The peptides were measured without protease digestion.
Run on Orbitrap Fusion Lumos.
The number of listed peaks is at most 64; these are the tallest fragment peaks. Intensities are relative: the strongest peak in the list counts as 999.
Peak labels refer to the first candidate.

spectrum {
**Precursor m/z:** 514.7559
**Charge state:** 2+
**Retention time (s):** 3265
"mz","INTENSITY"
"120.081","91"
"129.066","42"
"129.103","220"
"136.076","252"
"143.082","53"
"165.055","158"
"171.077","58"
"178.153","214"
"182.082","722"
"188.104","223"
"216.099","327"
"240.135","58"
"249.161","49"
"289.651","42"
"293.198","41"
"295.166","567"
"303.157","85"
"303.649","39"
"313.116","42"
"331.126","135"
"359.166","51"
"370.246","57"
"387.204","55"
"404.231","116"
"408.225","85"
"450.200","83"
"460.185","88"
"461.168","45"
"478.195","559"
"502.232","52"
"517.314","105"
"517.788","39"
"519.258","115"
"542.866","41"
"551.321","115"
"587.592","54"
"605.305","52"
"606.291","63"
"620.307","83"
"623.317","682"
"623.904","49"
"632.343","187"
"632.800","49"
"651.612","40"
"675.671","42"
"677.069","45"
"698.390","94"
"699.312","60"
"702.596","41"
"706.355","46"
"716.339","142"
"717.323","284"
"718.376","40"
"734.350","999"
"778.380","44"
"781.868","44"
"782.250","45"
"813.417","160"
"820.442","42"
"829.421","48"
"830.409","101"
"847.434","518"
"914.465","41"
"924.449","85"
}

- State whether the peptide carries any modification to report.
  Modifications to report: none.

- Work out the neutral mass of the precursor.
  1027.497 Da, from (m/z − 1.00728) × 2.

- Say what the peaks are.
  734.35 (b6) | 182.08 (y1) | 295.17 (y2) | 478.20 (b4) | 847.43 (b7) | 216.10 (b2) | 717.32 (b6-17) | 136.08 (immonium Y) | 188.10 (a2) | 813.42 (y6) | 716.34 (b6-18) | 331.13 (b3) | 404.23 (int. FKQ) | 551.32 (y4) | 519.26 (int. DFKQ) | 517.31 (int. FKQL) | 830.41 (b7-17) | 698.39 (y5) | 120.08 (immonium F) | 460.19 (b4-18) | 450.20 (a4) | 606.29 (b5) | 370.25 (int. KQL) | 359.17 (b6-17^2) | 829.42 (b7-18) | 706.36 (a6) | 461.17 (b4-17) | 313.12 (b3-18) | 914.47 (y7) | 303.65 (b5^2)

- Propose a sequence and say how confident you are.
  NTDFKQLY (high, 99%)